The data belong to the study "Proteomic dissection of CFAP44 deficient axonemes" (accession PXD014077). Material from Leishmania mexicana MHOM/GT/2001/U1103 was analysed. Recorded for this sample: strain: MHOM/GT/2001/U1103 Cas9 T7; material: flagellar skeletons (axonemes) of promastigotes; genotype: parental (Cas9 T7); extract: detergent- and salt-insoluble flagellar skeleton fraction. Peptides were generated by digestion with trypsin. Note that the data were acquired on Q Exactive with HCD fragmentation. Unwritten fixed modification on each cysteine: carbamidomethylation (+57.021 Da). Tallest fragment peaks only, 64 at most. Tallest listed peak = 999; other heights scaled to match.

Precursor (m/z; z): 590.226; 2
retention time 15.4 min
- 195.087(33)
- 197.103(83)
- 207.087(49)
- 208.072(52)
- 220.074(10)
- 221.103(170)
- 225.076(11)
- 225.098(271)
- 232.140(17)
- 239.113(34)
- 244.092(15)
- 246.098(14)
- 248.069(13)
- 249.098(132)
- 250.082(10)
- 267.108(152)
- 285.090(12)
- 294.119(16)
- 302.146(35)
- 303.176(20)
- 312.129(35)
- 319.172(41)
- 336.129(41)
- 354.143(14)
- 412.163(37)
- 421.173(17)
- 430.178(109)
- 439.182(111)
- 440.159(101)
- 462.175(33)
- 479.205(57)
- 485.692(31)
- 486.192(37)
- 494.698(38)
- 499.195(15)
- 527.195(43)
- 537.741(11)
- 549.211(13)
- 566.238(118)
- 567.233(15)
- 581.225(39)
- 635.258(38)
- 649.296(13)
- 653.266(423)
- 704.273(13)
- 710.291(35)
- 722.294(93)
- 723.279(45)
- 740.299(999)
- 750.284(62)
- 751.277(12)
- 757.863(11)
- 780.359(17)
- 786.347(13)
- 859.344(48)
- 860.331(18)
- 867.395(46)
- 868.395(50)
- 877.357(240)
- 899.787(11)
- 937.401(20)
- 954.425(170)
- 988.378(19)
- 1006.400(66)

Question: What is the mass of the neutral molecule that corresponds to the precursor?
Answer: Mass (neutral) 1178.437 Da, computed as (m/z − 1.00728) × 2.

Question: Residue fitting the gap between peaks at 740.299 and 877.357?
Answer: The residue mass of histidine (H) is 137.059, which matches the gap of 137.058.

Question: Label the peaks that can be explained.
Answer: y2 +GR (232.140), y3 +S (319.172), y4 +C (479.205), y5 +S (566.238), y6 +S (653.266), y7 +S (740.299), y8 +H (877.357), y8++ (439.182), y9 +E (1006.400), b3 +(ac)-MEH (440.159), b4 +S (527.195), y3-NH3 (302.146), y4-NH3 (462.175), y5-NH3 (549.211), y6-H2O (635.258), y7-H2O (722.294), y7-NH3 (723.279), y8-H2O (859.344), y8-NH3 (860.331), y8-H2O++ (430.178), y9-H2O++ (494.698), b2-H2O (285.090), a3 (412.163), a4 (499.195), p-H2O++ (581.225), HS-CO internal (197.103), HS-H2O internal (207.087), SC-CO internal (220.074), HS internal (225.098), EH-CO internal (239.113), SC internal (248.069), EH-H2O internal (249.098), EH internal (267.108), HSS-H2O internal (294.119), HSS internal (312.129), EHS-H2O internal (336.129), EHS internal (354.143)

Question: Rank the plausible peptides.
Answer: (ac)-MEHSSSCSGR (0.90)

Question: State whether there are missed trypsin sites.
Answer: Missed cleavages: none.

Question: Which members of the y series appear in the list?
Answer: y2, y3, y4, y5, y6, y7, y8 and y9.